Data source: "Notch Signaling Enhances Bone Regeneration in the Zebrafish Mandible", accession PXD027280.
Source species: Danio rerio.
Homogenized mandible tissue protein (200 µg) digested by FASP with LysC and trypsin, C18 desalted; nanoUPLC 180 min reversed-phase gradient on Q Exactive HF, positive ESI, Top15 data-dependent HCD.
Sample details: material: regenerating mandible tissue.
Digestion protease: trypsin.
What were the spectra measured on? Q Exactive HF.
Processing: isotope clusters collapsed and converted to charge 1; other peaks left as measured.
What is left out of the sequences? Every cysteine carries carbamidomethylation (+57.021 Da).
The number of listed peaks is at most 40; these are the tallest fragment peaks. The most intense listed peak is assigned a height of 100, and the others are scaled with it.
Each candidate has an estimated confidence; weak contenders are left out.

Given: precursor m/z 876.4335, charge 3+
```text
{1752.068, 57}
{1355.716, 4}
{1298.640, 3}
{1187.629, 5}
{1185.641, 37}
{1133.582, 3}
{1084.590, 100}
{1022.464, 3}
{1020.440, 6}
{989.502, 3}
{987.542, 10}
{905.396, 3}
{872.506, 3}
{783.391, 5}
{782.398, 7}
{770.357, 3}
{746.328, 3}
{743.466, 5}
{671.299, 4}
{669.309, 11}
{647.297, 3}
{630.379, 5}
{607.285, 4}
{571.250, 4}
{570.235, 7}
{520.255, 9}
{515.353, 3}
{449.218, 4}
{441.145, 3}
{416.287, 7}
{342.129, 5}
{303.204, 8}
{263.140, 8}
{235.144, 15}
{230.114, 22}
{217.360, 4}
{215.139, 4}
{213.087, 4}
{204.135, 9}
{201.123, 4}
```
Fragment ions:
204.135 y2 +GK
303.204 y3 +V
416.287 y4 +I
515.353 y5 +V
630.379 y6 +D
743.466 y7 +I
872.506 y8 +E
987.542 y9 +D
1084.590 y10 +P
1185.641 y11 +T
1355.716 y13 +GI
263.140 b2 +YV
449.218 b3 +W
520.255 b4 +A
607.285 b5 +S
1020.440 b10-H2O
235.144 a2
213.087 internal-PD
215.139 internal-IT
342.129 internal-PDE
669.309 internal-PDEIDV
Possible identities: {"YVWASSEGGTFSGITPDEIDVIVGK": "firm, 99%"}
Modifications: none
Calculated mass: 2626.2803 Da
Share of listed intensity explained: 64%
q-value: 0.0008
Protein match: Profilin (pfn2a, Q7ZVJ0)
Protein positions: 29-53
Protein's organism: Danio rerio
Neutral mass: 2626.279 Da
Order taken from the database: Y1-V2, S6-S12, G13-I14, G24-K25